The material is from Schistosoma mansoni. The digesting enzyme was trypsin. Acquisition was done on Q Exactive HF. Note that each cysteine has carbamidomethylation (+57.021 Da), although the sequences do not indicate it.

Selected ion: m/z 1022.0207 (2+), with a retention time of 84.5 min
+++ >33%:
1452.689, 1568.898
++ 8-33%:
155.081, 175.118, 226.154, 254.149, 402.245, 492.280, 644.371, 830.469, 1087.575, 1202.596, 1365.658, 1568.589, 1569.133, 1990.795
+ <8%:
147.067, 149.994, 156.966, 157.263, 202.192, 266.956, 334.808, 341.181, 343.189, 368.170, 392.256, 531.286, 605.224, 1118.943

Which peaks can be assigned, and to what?
int. PG = 155.081, y1 = 175.118, int. PGV = 254.149, int. PGVS = 341.181, y3 = 402.245, b5 = 492.280, y4 = 531.286, y5 = 644.371, y7 = 830.469, y9 = 1087.575, y10 = 1202.596, y11 = 1365.658, y12 = 1452.689

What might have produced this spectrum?
  [Gln->pyro-Glu]-QIIPGVSYDEQSVLENIR (0.99)